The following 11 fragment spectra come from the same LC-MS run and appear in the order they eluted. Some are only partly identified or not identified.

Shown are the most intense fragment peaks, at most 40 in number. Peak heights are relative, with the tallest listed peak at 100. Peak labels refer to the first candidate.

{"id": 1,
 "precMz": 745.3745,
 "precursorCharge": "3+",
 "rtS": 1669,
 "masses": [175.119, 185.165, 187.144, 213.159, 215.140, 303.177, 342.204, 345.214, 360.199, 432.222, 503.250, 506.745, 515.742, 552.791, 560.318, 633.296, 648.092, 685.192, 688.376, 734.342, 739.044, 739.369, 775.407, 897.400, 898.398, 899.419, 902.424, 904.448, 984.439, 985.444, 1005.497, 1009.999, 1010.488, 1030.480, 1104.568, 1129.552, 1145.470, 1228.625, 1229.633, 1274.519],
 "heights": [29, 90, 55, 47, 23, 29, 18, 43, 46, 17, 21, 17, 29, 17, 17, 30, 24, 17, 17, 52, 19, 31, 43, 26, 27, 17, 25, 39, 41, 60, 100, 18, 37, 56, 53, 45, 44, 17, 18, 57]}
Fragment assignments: 1005.497 [y_8], 1030.480 [b_9], 187.144 [a_2], 1104.568 [y_9], 1129.552 [b_10], 775.407 [y_6], 904.448 [y_7], 739.369 [prec-17^3], 515.742 [b_9^2], 303.177 [y_2], 175.119 [y_1], 902.424 [b_8], 215.140 [b_2], 503.250 [y_8^2], 739.044 [prec-18^3], 1009.999 [y_17^2], 1229.633 [b_11 13C], 506.745 [b_9-18^2], 1228.625 [b_11], 560.318 [y_4], 688.376 [y_5], 432.222 [y_3], 552.791 [y_9^2]
ID: TIETRN(deam)GEQVVTESQKEQR picked at isotope +1 [fairly confident, 90%]
Order not shown by the fragments: T1-I2, E3-E8

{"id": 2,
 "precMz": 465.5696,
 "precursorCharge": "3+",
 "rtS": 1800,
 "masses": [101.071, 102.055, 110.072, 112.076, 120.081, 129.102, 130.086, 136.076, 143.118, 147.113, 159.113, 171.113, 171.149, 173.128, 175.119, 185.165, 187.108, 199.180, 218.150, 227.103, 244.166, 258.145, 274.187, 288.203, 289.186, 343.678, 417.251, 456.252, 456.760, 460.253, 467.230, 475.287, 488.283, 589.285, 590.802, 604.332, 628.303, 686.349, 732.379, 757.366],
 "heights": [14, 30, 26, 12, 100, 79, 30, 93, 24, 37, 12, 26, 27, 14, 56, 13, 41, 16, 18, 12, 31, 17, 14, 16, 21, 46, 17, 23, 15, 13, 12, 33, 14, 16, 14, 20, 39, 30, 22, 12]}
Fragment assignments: 136.076 [imm Y], 129.102 [y_1-18], 187.108 [a_2], 628.303 [b_5], 147.113 [y_1], 475.287 [y_5], 102.055 [imm E], 130.086 [y_1-17], 289.186 [y_3], 604.332 [y_6], 218.150 [y_2], 258.145 [int. SVA], 589.285 [b_10^2], 590.802 [y_10^2], 101.071 [imm Q]
ID: DVRQQ(deam)YESVAAK [tentative, 55%]; or DVRQ(deam)QYESVAAK [tentative, 45%]
Localization is not certain.

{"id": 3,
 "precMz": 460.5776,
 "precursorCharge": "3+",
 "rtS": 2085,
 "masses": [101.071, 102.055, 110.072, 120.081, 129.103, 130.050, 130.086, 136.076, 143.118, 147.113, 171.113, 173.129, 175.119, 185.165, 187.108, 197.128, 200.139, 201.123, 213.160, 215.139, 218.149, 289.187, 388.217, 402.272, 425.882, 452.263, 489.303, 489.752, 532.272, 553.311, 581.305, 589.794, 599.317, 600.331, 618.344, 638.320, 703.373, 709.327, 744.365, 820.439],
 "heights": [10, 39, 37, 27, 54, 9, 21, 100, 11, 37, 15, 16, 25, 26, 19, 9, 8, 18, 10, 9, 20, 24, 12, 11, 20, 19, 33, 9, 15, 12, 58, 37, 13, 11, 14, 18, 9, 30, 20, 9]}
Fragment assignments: 136.076 [imm Y], 581.305 [b_5-18], 129.103 [y_1-18], 102.055 [a_1], 147.113 [y_1], 489.303 [y_5], 289.187 [y_3], 130.086 [y_1-17], 218.149 [y_2], 744.365 [b_6-18], 452.263 [b_4-18], 201.123 [y_2-17], 618.344 [y_6], 599.317 [b_5], 600.331 [y_6-18], 402.272 [y_4], 215.139 [a_2], 200.139 [y_2-18]
ID: EIRAQ(deam)YESLAAK [confident, 99%]
Order not shown by the fragments: E1-Q5

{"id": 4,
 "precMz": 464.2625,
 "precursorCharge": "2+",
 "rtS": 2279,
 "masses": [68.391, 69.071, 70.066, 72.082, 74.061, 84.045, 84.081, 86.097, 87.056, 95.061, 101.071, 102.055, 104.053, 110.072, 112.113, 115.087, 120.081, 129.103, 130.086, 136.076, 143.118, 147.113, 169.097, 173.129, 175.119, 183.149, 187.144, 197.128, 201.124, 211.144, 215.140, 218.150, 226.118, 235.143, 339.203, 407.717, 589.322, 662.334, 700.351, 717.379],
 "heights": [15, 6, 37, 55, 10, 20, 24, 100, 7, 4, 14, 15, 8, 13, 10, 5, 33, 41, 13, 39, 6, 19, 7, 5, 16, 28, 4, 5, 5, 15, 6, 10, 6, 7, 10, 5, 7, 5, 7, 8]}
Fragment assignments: 86.097 [imm L/I], 129.103 [y_1-18], 183.149 [a_2], 84.081 [imm K-17], 84.045 [imm E-18], 147.113 [y_1], 102.055 [imm E], 211.144 [b_2], 101.071 [imm Q], 130.086 [y_1-17], 218.150 [y_2], 339.203 [b_3], 112.113 [a_1], 717.379 [y_6], 700.351 [y_6-17], 589.322 [y_5], 201.124 [y_2-17]
ID: (+26)-LAQLEEAK [fairly confident, 85%]; or none of these [doubtful, 15%]
Order not shown by the fragments: L1-A2, L4-E6

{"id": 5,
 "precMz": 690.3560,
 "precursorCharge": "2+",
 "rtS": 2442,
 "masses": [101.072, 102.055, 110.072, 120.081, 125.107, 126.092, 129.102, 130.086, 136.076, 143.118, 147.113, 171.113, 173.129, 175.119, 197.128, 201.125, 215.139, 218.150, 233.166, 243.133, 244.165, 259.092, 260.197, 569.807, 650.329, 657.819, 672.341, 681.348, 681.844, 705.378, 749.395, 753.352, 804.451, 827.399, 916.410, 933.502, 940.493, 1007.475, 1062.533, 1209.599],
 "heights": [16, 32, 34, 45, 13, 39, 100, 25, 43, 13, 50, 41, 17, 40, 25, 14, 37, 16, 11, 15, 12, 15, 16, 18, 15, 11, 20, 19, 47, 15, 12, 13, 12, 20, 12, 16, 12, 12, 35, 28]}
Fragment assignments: 129.102 [y_1-18], 147.113 [y_1], 681.844 [prec-17^2], 120.081 [imm F], 171.113 [b_1], 1062.533 [y_9], 102.055 [imm E], 1209.599 [y_10], 130.086 [y_1-17], 681.348 [prec-18^2], 260.197 [y_2], 705.378 [y_6], 143.118 [a_1], 804.451 [y_7]
ID: (ac)-KFEEVNETTLK [fairly confident, 90%]
Order not shown by the fragments: N6-T9

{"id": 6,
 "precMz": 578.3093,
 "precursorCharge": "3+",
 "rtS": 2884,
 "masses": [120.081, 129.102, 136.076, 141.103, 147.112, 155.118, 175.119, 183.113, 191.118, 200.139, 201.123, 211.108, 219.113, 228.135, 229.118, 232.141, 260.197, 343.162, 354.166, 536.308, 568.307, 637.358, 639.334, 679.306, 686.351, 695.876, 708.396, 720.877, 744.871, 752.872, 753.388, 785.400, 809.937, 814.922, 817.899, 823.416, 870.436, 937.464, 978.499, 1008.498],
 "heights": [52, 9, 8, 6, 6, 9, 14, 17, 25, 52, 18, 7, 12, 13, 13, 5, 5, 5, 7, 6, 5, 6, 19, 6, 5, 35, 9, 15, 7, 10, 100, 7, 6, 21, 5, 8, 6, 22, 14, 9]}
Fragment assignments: 753.388 [y_12^2], 200.139 [a_2], 695.876 [y_11^2], 639.334 [y_10^2], 201.123 [int. LD-28], 175.119 [y_1], 978.499 [y_8], 229.118 [int. LD], 228.135 [b_2], 136.076 [imm Y], 744.871 [y_12-17^2], 211.108 [b_2-17], 809.937 [y_13^2], 343.162 [b_3]
ID: NLDIER(me)PTYTNLNR [doubtful, 20%]; or NLDIE(me)RPTYTNLNR [doubtful, 20%]; or none of these [tentative, 60%]
Localization is not certain.

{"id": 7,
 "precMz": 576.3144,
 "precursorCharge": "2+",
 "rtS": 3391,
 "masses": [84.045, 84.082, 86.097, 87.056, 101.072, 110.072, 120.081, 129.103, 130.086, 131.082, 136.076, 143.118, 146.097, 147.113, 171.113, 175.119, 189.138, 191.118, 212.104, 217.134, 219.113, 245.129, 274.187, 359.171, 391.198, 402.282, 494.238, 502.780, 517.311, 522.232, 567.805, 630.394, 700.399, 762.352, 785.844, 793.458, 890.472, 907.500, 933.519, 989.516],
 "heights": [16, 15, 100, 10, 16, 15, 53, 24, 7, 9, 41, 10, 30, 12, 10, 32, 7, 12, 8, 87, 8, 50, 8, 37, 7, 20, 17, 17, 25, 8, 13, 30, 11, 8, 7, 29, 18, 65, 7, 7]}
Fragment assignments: 86.097 [imm L/I], 217.134 [a_2], 907.500 [y_7], 120.081 [imm F], 245.129 [b_2], 136.076 [imm Y], 359.171 [b_3], 175.119 [y_1], 146.097 [a_1], 630.394 [y_5], 793.458 [y_6], 517.311 [y_4], 402.282 [y_3], 890.472 [y_7-17], 494.238 [a_4], 84.082 [imm K-17], 567.805 [prec-17^2], 87.056 [imm N], 522.232 [b_4], 274.187 [y_2], 391.198 [int. NYI]
ID: (+26)-FANYIDKVR [tentative, 50%]; or none of these [tentative, 50%]

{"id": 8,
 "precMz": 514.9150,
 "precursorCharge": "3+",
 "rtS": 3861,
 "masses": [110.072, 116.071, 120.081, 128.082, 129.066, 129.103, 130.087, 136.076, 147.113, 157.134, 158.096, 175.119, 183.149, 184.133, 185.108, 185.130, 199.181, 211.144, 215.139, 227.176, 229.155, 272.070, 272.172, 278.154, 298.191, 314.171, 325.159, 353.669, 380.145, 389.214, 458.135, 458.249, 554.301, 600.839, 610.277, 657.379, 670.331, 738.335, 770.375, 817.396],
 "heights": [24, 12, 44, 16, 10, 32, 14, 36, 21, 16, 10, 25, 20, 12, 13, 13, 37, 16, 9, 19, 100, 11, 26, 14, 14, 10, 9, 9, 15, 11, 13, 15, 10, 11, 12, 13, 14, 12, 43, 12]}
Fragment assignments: 120.081 [imm F], 175.119 [y_1], 110.072 [imm H], 298.191 [a_2], 610.277 [y_5], 738.335 [y_6], 325.159 [b_5^2], 353.669 [b_6^2]
ID: (+26)-LWADHGVQAC(cam)FGR [tentative, 40%]; or none of these [tentative, 60%]

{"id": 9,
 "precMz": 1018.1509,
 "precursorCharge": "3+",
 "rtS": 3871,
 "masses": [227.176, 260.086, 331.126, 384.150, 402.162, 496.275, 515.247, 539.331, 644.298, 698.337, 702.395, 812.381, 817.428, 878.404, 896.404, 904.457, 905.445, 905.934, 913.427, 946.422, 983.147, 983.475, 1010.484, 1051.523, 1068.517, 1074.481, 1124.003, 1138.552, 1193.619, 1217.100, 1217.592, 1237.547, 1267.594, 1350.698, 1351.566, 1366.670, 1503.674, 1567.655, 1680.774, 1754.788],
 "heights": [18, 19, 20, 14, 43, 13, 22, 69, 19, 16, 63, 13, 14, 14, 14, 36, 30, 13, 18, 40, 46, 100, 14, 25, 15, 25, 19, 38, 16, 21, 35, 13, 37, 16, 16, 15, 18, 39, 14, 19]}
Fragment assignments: 539.331 [y_5], 702.395 [y_6], 402.162 [b_5], 1138.552 [y_10], 1267.594 [y_11], 904.457 [y_8], 1051.523 [y_9], 515.247 [b_6], 331.126 [b_4], 260.086 [b_3], 1754.788 [y_15], 1366.670 [y_12], 1068.517 [y_19^2], 384.150 [b_5-18], 817.428 [y_7]
ID: SGDAAIVDM(cam)VPGKPMC(cam)VESFSDYPPLGR [tentative, 45%]; or SGDAAIVD(cam)MVPGKPMC(cam)VESFSDYPPLGR [doubtful, 15%]; or SGDAAIVDMVPGK(cam)PMC(cam)VESFSDYPPLGR [doubtful, 10%]; or none of these [doubtful, 30%]
Localization is not certain.

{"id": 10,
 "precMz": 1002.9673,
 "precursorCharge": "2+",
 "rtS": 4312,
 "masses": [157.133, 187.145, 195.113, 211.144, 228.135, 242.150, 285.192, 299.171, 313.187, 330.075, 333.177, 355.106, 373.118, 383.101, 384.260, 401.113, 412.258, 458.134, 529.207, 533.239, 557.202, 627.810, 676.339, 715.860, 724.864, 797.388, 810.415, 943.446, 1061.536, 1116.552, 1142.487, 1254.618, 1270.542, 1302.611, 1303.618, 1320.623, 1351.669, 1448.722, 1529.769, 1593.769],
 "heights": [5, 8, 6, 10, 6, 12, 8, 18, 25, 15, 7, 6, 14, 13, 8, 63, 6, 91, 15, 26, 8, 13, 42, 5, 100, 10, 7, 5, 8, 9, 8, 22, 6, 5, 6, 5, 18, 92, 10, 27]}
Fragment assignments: 724.864 [y_12^2], 1448.722 [y_12], 458.134 [b_5], 401.113 [b_4], 676.339 [y_11^2], 1254.618 [y_10], 1351.669 [y_11], 330.075 [b_3], 529.207 [a_6], 373.118 [a_4], 627.810 [y_10^2], 383.101 [b_4-18], 1529.769 [y_13-18], 557.202 [b_6], 333.177 [y_3], 810.415 [y_6], 228.135 [int. AGV], 195.113 [int. PP], 715.860 [y_12-18^2]
ID: C(pyrocam)EGAGVPPPAFEWYKGEK [tentative, 40%]; or none of these [tentative, 60%]

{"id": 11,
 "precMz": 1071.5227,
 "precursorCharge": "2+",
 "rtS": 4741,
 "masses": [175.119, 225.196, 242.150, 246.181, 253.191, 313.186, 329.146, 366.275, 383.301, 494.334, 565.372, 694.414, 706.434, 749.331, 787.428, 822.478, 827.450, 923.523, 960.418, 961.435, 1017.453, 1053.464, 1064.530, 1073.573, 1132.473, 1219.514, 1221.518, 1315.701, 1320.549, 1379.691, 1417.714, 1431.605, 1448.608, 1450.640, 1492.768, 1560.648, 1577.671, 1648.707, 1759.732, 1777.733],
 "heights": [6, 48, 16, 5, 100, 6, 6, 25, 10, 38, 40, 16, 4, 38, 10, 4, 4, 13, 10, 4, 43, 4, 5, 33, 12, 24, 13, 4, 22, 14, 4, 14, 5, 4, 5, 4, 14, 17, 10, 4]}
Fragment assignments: 253.191 [b_2], 225.196 [a_2], 1017.453 [y_9], 565.372 [b_5], 749.331 [y_6], 494.334 [b_4], 366.275 [b_3], 1219.514 [y_11], 1320.549 [y_12], 1648.707 [y_15], 242.150 [int. IQ], 694.414 [b_6], 1577.671 [y_14], 1431.605 [y_13-17], 923.523 [b_8], 1132.473 [y_10], 960.418 [y_8], 1759.732 [y_16-17], 313.186 [int. IQA], 329.146 [int. QAE], 1448.608 [y_13], 246.181 [y_2], 1560.648 [y_14-17], 822.478 [b_7]
ID: (+26)-LLIQAEQTSDGPNPC(cam)DMVK [fairly confident, 90%]
Order not shown by the fragments: L1-L2, P12-N13, P14-M17, V18-K19

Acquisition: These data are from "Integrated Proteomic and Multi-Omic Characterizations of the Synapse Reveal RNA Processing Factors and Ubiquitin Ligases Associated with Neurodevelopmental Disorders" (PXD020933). Species in the dataset: Homo sapiens and Mus musculus. Recorded for this sample: strain: hiPSC-derived induced neurons; material: induced neurons; time: 3 weeks; extract: postsynaptic density fraction. Digestion of the proteins employed trypsin. Instrument: Q Exactive (fragmentation by HCD).